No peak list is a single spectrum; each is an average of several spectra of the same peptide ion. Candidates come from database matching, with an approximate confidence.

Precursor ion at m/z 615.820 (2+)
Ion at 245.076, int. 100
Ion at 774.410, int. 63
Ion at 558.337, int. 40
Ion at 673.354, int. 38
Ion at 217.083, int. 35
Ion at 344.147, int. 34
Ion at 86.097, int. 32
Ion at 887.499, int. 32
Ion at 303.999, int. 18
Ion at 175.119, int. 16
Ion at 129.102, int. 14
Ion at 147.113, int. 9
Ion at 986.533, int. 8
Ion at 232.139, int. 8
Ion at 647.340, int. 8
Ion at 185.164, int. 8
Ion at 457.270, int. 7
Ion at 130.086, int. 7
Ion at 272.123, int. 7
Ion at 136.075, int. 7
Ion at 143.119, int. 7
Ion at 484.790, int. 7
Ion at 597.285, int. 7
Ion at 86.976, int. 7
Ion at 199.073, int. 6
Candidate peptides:
#1 DEVLTN[+0.9840]GGLVGR	almost certain
Modifications: deamidation on N6
Elemental formula: C51H87N15O20
Monoisotopic mass: 1229.6252 Da
Share of listed intensity explained: 77%
Protein's organism: Escherichia coli
Peak labels:
175.12 y1
232.14 y2
558.34 y6
673.35 y7
774.41 y8
887.50 y9
245.08 b2
344.15 b3
484.79 y10-H2O++
217.08 a2
86.10 imm(L/I)

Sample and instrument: Organism of origin: Escherichia coli. MS/MS fragmentation: HCD.